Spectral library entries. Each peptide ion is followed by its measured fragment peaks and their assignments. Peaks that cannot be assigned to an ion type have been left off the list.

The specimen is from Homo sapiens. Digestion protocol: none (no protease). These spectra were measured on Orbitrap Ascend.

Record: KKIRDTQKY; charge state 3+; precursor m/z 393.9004
129.102 66 b2++
136.076 100 immonium Y
182.081 49 y1
310.180 8 y2
491.294 7 b8-NH3++
513.314 7 int(KIRD)
853.493 41 b7-NH3
870.515 56 b7
923.495 34 y7
1034.563 34 y8-NH3
1051.590 60 y8
P(correct): 0.98

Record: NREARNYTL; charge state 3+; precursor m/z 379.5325
132.102 14 y1
136.076 85 immonium Y
314.170 17 b5++
362.678 7 b6-NH3++
444.211 5 b7-NH3++
724.349 10 b6-NH3
741.374 80 b6
876.445 82 a7
904.439 49 b7
977.491 100 a8
987.474 49 b8-H2O
1005.485 20 b8
P(correct): 0.98